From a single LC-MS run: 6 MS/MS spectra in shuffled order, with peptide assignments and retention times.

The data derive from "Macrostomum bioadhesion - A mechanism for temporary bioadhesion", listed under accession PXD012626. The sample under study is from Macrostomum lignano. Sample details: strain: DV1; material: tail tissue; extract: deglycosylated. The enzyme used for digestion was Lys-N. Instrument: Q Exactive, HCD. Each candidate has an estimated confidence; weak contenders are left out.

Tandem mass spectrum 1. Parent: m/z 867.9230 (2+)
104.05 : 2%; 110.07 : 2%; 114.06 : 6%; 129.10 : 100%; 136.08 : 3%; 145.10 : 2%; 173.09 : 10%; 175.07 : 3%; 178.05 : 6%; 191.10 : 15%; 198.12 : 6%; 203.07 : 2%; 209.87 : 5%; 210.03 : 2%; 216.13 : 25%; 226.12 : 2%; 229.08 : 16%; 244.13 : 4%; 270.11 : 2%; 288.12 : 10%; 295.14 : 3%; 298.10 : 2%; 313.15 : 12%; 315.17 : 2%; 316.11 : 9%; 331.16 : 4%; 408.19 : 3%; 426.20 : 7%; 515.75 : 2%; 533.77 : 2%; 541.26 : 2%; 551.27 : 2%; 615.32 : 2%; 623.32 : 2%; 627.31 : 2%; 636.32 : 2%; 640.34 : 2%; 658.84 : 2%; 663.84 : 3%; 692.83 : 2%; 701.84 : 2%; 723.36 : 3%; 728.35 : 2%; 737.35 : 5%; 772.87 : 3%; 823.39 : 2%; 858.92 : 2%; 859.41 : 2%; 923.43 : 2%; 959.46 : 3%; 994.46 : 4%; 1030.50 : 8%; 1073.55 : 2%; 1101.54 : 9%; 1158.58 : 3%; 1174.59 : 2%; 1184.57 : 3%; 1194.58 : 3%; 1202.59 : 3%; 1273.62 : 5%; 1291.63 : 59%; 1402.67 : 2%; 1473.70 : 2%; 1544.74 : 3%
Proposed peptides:
* (+42.01)-ADSKPSIARDSTMAATA	0.99
Annotated peaks: y2 +TA 191.10, y9 923.43, y10 +A 994.46, y12 +SI 1194.58, y13 +P 1291.63, b1 +(+42.01)-A 114.06, b2 +D 229.08, b3 +S 316.11, b5 +KP 541.26, b12++ 636.32, b13 +M 1402.67, b13++ 701.84, b14 +A 1473.70, b14++ 737.35, b15 +A 1544.74, b15++ 772.87, b16++ +T 823.39, y2-H2O 173.09, y3-H2O 244.13, y4-H2O 315.17, y13-H2O 1273.62, b3-H2O 298.10, b4-H2O 426.20, b10-NH3++ 533.77, b12-H2O++ 627.31, b13-H2O++ 692.83, b14-H2O++ 728.35, a3 288.12, precursor-H2O++ 858.92, precursor-NH3++ 859.41, internal DS-CO 175.07, internal SK-H2O 198.12, internal DS 203.07, internal SK 216.13, internal DSK-H2O 313.15, internal DSK 331.16, internal PSIARD 640.34, imm(M) 104.05
RT: 29.5 min

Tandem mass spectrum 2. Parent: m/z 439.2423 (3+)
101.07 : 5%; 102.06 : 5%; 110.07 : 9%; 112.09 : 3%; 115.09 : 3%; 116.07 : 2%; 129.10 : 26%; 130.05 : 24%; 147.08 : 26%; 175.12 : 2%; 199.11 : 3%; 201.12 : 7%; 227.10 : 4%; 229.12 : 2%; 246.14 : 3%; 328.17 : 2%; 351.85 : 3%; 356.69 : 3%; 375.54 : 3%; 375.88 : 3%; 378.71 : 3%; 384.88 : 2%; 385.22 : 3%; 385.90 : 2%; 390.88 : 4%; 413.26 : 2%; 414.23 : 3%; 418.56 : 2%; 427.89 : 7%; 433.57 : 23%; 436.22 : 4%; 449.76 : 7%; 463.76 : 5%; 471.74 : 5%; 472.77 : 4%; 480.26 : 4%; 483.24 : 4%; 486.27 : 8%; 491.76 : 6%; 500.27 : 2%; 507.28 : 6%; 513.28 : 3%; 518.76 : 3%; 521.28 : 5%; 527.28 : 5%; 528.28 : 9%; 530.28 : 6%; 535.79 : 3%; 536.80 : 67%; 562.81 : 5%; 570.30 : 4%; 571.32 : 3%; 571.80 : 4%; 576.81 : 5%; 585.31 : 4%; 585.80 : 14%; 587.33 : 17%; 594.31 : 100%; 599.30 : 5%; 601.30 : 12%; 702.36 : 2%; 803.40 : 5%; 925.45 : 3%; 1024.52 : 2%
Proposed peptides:
* KDLRTDNRAVQ	0.99
Annotated peaks: y1 +Q 147.08, y2 +V 246.14, y5 +NRA 587.33, y6 +D 702.36, y7 +T 803.40, y8++ +R 480.26, y9++ +L 536.80, y10++ +D 594.31, b8++ 500.27, b9++ +A 535.79, y1-NH3 130.05, y2-NH3 229.12, y5-NH3 570.30, y8-NH3++ 471.74, y9-NH3++ 528.28, y10-H2O++ 585.31, y10-NH3++ 585.80, b2-NH3 227.10, b6-NH3++ 356.69, b8-NH3++ 491.76, b9-NH3++ 527.28, b10-NH3++ 576.81, precursor-NH3+++ 433.57, internal DLR 385.22, internal DLRT 486.27, imm(Q) 101.07, imm(R-NH3) 112.09
RT: 14.2 min

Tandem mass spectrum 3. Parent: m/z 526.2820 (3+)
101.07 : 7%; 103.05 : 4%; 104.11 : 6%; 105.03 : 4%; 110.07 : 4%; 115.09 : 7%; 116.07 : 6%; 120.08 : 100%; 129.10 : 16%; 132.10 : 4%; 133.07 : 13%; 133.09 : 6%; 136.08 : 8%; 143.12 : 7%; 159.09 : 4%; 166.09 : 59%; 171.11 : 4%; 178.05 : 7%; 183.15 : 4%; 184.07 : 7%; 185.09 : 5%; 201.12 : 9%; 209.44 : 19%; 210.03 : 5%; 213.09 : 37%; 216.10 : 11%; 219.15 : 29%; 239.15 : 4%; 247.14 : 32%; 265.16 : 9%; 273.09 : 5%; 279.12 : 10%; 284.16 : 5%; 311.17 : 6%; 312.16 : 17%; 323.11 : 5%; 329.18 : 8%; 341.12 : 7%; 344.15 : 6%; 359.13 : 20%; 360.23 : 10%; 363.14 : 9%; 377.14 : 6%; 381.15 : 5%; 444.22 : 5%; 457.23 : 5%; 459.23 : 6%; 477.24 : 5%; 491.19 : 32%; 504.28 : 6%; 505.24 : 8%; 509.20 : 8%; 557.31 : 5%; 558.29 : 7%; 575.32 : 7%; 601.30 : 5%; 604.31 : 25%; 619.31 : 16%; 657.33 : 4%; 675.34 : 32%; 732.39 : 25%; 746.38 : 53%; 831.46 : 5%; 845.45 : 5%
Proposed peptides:
* KFLDDLVAAVRDGSA	0.99
Annotated peaks: y5 505.24, y6 +V 604.31, y7 +A 675.34, y8 +A 746.38, y9 +V 845.45, b4 504.28, b5 +D 619.31, b6 +L 732.39, b7 +V 831.46, y3-H2O 216.10, y7-H2O 657.33, b5-H2O 601.30, internal LDD 344.15, internal LDDL 457.23, imm(F) 120.08
RT: 52.5 min

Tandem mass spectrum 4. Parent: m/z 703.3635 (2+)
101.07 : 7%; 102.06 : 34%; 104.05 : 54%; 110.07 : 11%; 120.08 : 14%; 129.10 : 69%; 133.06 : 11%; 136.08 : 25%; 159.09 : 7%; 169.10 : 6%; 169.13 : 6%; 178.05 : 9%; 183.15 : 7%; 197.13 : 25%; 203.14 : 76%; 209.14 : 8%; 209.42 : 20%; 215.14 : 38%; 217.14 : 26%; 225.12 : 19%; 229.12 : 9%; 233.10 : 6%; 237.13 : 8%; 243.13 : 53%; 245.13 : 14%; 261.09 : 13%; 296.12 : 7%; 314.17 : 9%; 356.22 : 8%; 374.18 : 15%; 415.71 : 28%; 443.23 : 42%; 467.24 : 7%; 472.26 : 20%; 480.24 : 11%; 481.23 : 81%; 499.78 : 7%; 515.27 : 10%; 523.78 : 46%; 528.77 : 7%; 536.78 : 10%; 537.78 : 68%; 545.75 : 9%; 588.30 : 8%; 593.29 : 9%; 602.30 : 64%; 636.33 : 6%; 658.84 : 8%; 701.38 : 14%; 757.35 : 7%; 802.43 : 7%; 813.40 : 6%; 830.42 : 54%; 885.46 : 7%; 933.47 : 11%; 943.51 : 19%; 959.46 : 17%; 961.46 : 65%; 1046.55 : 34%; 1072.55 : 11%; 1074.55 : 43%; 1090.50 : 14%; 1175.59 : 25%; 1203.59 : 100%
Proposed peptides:
* KMRGEVEMLELA	0.99
Annotated peaks: y2 +LA 203.14, y8 933.47, b6 701.38, b7 +E 830.42, b7++ 415.71, b8 +M 961.46, b8++ 481.23, b9 +L 1074.55, b9++ 537.78, b10 +E 1203.59, b11++ +L 658.84, y3-H2O 314.17, b7-NH3 813.40, b9-H2O++ 528.77, b10-H2O++ 593.29, a7 802.43, a9 1046.55, a10 1175.59, internal LE-CO 215.14, internal ML-CO 217.14, internal LE-H2O 225.12, internal EV 229.12, internal EM-CO 233.10, internal LE 243.13, internal ML 245.13, internal EM 261.09, internal LEL 356.22, internal EML 374.18, imm(E) 102.06, imm(M) 104.05
RT: 39.1 min

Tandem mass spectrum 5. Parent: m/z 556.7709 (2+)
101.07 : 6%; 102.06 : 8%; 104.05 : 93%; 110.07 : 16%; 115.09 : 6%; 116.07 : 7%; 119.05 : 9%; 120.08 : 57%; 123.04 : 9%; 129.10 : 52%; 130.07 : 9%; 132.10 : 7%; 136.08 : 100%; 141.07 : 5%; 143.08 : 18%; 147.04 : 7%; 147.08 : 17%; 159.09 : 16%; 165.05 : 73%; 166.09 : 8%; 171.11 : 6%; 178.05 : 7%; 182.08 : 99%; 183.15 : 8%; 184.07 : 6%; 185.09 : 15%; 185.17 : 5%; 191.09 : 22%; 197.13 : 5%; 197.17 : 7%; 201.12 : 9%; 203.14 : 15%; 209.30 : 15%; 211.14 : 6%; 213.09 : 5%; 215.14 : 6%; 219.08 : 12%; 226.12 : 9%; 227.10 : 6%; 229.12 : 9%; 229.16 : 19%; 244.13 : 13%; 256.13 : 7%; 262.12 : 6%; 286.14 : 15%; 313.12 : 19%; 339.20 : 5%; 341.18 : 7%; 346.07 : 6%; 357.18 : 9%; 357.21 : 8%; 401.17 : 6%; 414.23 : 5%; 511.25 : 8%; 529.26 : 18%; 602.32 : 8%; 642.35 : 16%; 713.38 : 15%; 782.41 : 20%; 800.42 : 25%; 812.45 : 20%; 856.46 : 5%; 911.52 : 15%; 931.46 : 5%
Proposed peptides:
* KDIGDLASMY	0.99
Annotated peaks: y1 +Y 182.08, y2 +M 313.12, b2 +KD 244.13, b3 +I 357.21, b4 +G 414.23, b5 +D 529.26, b6 +L 642.35, b7 +A 713.38, b8 +S 800.42, b9 +M 931.46, b2-H2O 226.12, b2-NH3 227.10, b3-H2O 339.20, b5-H2O 511.25, b5-H2O++ 256.13, b8-H2O 782.41, internal IG 171.11, internal SM-CO 191.09, internal DI-CO 201.12, internal SM 219.08, internal DI 229.12, internal DIG 286.14, internal GDLA 357.18, internal DIGD 401.17, imm(M) 104.05, imm(Y) 136.08
RT: 41.3 min

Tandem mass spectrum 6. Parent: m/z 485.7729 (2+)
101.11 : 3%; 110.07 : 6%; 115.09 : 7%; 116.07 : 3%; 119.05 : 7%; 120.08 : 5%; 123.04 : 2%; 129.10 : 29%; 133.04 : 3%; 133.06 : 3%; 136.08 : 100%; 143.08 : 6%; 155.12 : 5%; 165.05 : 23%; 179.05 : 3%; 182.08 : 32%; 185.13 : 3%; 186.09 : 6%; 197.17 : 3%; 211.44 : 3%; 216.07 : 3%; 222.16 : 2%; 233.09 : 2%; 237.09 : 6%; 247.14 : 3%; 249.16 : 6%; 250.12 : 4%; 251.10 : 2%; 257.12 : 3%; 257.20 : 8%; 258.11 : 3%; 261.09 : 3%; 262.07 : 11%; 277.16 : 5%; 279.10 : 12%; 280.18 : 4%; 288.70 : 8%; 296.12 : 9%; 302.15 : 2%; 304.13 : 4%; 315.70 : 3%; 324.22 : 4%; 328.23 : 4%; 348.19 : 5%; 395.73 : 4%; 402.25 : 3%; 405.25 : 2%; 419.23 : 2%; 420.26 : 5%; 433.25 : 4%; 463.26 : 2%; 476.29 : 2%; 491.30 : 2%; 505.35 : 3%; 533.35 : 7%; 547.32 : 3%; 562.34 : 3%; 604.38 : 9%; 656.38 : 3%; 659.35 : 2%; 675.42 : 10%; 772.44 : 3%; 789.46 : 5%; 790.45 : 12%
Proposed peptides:
* KKYIAANY	0.99
Annotated peaks: y1 +Y 182.08, y2 +N 296.12, b2 +KK 257.20, b3 +Y 420.26, b4 +I 533.35, b5 +A 604.38, b6 +A 675.42, b7 +N 789.46, y2-NH3 279.10, b3-H2O 402.25, b7-NH3 772.44, a1 101.11, a4 505.35, internal AA-CO 115.09, internal AA 143.08, internal IA 185.13, internal AN 186.09, internal YI-CO 249.16, internal AAN 257.12, internal YI 277.16, internal YIA 348.19, internal KYI 405.25, internal YIAA 419.23, internal KYIA 476.29, imm(Y) 136.08
RT: 21.3 min